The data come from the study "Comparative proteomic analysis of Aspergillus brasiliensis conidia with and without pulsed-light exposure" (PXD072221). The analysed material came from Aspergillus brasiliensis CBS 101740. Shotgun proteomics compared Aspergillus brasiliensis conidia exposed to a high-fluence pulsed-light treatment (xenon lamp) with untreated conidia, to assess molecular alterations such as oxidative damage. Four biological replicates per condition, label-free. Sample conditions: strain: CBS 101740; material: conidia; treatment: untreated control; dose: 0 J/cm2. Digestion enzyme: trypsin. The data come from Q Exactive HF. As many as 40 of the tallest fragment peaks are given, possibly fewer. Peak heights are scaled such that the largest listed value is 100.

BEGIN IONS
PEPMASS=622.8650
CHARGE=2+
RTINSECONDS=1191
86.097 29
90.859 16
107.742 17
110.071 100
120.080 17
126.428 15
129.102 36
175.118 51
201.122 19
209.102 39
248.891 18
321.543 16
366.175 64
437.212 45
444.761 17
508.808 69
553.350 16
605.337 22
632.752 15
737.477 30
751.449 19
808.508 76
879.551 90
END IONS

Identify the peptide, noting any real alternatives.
{"DIHAALAHIRK": 0.99}

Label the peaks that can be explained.
- imm(H), 110.07
- y8, 879.55
- y7, 808.51
- y9++, 508.81
- b3, 366.18
- b4, 437.21
- HA internal, 209.10
- y1-H2O, 129.10
- y6, 737.48
- imm(L/I), 86.10
- a2, 201.12
- y4, 553.35

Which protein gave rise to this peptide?
Cholesterol oxidase (ASPBRDRAFT_204420, A0A1L9URA2), residues 1028 to 1038.

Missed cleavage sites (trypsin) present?
missed=1; after R10.

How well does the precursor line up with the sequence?
The computed m/z is 622.8647; the error is therefore +0.4 ppm.

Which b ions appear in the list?
b3 and b4.